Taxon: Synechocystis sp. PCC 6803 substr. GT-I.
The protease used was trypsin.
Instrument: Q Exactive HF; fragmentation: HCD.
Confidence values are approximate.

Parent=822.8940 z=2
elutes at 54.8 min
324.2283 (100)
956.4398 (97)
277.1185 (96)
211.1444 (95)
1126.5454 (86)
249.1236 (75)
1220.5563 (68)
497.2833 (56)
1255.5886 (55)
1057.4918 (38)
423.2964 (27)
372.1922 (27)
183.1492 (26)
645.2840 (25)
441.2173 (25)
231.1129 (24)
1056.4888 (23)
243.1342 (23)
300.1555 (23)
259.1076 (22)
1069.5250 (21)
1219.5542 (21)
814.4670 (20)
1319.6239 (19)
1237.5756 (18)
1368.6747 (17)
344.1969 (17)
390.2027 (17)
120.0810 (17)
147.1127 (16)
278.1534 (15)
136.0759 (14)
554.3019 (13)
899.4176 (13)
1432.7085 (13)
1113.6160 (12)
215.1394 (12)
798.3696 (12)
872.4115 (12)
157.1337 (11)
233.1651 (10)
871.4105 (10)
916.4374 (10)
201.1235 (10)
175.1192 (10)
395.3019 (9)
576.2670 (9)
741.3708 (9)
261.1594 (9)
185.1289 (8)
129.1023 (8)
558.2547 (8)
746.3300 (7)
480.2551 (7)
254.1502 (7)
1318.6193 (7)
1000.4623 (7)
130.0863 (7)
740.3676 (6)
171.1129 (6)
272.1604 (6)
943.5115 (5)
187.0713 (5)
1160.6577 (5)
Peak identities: 120.0810 -> immonium F, 129.1023 -> y1-H2O, 130.0863 -> y1-NH3, 136.0759 -> immonium Y, 147.1127 -> y1, 171.1129 -> internal-GL, 187.0713 -> internal-EG, 215.1394 -> internal-IE-CO, 233.1651 -> internal-FI-CO, 243.1342 -> internal-IE, 249.1236 -> a2, 254.1502 -> internal-LGT-H2O, 259.1076 -> b2-H2O, 261.1594 -> internal-FI, 272.1604 -> internal-LGT, 277.1185 -> b2, 278.1534 -> y2, 300.1555 -> internal-IEG, 372.1922 -> b3-H2O, 390.2027 -> b3, 441.2173 -> y3, 554.3019 -> y4, 558.2547 -> b5-H2O, 576.2670 -> b5, 798.3696 -> y6, 899.4176 -> y7, 956.4398 -> y8, 1069.5250 -> y9, 1126.5454 -> y10, 1237.5756 -> y11-H2O, 1255.5886 -> y11, 1368.6747 -> y12
Peptide matches:
* EFIEGLGTS[Formyl]ELYMK (85%)
Modified residues: formylation on S9; Calculated mass: 1643.7753 Da; Mass error: -1.1 ppm; Explained intensity: 52%; Bonds covered: 11 of 13; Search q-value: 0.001; Protein's organism: Synechocystis sp.